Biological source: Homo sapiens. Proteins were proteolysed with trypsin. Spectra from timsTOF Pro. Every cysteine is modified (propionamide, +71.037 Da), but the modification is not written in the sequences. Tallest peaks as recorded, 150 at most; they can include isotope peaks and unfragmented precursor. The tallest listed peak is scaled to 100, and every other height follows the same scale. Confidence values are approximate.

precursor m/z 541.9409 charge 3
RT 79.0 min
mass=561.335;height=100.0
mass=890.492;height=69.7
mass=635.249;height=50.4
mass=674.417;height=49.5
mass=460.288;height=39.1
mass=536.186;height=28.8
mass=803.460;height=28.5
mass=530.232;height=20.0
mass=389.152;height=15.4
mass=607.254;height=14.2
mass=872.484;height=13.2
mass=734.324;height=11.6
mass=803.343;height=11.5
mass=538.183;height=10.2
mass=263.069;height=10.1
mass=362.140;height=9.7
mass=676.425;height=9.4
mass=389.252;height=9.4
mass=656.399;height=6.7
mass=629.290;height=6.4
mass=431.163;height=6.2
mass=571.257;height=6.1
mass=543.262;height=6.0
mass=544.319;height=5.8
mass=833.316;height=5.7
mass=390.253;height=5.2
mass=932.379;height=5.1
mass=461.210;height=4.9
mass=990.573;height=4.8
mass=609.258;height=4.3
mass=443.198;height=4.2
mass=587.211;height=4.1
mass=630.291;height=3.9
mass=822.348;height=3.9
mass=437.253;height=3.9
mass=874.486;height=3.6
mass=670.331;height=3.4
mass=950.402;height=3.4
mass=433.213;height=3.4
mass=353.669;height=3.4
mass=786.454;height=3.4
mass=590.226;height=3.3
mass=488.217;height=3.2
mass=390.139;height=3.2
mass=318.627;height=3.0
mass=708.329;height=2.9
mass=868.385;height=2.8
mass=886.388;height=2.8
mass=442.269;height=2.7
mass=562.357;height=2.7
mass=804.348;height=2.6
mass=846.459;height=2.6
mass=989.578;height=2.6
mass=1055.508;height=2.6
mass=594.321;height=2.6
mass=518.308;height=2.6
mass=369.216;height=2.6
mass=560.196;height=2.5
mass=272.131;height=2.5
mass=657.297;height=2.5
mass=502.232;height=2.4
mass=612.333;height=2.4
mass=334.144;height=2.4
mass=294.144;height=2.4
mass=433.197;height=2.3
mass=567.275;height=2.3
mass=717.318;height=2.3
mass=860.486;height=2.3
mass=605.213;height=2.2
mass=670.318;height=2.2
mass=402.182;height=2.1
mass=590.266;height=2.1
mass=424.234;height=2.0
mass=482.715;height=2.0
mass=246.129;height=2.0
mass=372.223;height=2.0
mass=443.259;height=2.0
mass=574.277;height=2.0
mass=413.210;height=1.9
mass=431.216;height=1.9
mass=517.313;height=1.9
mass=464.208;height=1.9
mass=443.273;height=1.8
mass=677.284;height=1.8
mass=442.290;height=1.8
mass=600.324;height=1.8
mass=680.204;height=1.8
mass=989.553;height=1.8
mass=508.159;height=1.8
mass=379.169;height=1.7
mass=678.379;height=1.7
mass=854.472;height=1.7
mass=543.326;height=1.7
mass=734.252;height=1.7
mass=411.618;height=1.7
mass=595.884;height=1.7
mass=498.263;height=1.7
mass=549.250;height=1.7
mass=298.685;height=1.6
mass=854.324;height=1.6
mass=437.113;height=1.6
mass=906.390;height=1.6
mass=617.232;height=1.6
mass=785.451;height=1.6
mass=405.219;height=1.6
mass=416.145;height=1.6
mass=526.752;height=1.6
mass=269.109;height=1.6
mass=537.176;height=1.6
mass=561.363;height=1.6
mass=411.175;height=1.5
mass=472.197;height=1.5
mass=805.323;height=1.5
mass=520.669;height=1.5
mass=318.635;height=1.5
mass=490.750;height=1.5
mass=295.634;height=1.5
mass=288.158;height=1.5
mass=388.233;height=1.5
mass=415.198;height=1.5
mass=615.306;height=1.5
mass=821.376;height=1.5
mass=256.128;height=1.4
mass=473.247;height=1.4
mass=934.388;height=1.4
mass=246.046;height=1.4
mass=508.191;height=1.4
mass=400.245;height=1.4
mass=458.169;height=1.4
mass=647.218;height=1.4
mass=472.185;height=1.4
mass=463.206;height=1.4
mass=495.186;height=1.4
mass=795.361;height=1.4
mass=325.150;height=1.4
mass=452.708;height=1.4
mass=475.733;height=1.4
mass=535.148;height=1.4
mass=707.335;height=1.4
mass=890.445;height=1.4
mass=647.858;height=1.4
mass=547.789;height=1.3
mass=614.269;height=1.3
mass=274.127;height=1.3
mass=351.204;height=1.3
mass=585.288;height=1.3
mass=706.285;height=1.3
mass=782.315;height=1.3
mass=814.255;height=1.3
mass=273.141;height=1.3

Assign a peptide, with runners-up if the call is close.
CVDM(+15.99)VVSELTATIR [near certain]

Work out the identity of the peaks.
561.335 (y5+), 890.492 (y8+), 635.249 (b5+), 674.417 (y6+), 460.288 (y4+), 536.186 (b4+), 803.460 (y7+), 389.152 (b3+), 607.254 (a5+), 872.484 (y8-H2O+), 734.324 (b6+), 803.343 (b7-H2O+), 263.069 (int DM(+15.99)), 362.140 (int VDM(+15.99)), 389.252 (y3+), 656.399 (y6-H2O+), 571.257 (b5-CH4SO+), 544.319 (y5-NH3+), 390.253 (y3+ isotope), 932.379 (b8-H2O+), 461.210 (int VDM(+15.99)V), 950.402 (b8+), 433.213 (int M(+15.99)VVS), 442.269 (y4-H2O+), 804.348 (b7-H2O+ isotope), 670.318 (b6-CH4SO+), 246.129 (a2+), 372.223 (y3-NH3+), 443.259 (y4-NH3+), 431.216 (int SELT), 989.553 (y9+), 617.232 (b5-H2O+), 785.451 (y7-H2O+), 508.191 (a4+), 472.185 (b4-CH4SO+), 274.127 (b2+)